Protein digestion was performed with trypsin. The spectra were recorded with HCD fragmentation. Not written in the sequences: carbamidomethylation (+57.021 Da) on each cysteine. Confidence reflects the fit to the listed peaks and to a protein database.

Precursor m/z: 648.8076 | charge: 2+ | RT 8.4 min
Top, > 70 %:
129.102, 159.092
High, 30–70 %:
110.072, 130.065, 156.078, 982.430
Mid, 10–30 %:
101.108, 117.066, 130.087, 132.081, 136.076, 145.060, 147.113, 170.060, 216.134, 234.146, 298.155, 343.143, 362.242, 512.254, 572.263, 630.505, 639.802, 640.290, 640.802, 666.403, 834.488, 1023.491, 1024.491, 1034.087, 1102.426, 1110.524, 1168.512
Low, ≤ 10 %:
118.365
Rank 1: KWSSTQTDESK (probable, 90%)
Calculated monoisotopic mass: 1295.5994 Da; Error: +1.0 ppm; Explained intensity: 49%; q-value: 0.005
Annotated peaks: 147.113 (y(1)), 234.146 (y(2)), 982.430 (y(9)), 1168.512 (y(10)), 129.102 (y(1)-H2O), 130.087 (y(1)-NH3), 216.134 (y(2)-H2O), 298.155 (b(2)-NH3), 101.108 (a(1)), 639.802 (precursor-H2O^2), 640.290 (precursor-NH3^2), 159.092 (W immonium)